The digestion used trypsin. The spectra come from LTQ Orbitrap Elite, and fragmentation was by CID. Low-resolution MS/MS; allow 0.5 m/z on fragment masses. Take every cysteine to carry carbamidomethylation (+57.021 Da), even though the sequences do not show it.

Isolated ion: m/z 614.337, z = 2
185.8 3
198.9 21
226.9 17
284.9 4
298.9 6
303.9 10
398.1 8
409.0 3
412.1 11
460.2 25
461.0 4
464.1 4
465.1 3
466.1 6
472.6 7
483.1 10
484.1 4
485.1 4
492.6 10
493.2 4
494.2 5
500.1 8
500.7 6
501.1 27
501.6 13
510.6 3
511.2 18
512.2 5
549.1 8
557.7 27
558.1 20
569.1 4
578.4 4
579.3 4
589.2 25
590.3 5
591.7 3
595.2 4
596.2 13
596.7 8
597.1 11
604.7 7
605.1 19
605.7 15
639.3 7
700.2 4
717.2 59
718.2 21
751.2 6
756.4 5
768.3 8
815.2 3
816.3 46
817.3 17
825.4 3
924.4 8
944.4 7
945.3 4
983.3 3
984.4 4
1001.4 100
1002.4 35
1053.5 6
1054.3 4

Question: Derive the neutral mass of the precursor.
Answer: Multiplying (m/z − 1.00728) by 2 gives a neutral mass of 1226.659 Da.

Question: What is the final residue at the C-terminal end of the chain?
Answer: The residue is arginine (R).

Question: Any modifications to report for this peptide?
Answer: No, none to report.

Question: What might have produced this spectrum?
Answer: ILGQVQEGVER
Reliability: 99%
Next best: none in contention

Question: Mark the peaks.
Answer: a2 at 198.9, b2 at 226.9, y2 at 303.9, b4 at 412.1, y4 at 460.2, y4 isotope at 461.0, y8 2+ at 472.6, b5-H2O at 493.2, b5-NH3 at 494.2, y9 2+ at 501.1, b5 at 511.2, b5 isotope at 512.2, y10 2+ at 557.7, y5 at 589.2, y5 isotope at 590.3, prec-H2O 2+ at 605.1, b6 at 639.3, y6-NH3 at 700.2, y6 at 717.2, y6 isotope at 718.2, b7-NH3 at 751.2, b7 at 768.3, y7 at 816.3, y7 isotope at 817.3, b8 at 825.4, b9 at 924.4, y8 at 944.4, y8 isotope at 945.3, y9-H2O at 983.3, y9-NH3 at 984.4, y9 at 1001.4, y9 isotope at 1002.4, b10 at 1053.5, b10 isotope at 1054.3

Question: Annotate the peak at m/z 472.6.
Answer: That peak, m/z 472.6, is y8 2+: the last 8 residues (QVQEGVER), charge 2+.

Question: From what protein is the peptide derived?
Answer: Transcription termination/antitermination protein NusG (nusG, A0A7M3DSH6, Rhizobium leguminosarum), residues 106 to 116 (shared; other genes: 1).

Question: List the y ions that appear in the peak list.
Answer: y2, y4, y5, y6, y7, y8, y9 and y10.

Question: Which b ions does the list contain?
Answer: b2, b4, b5, b6, b7, b8, b9 and b10.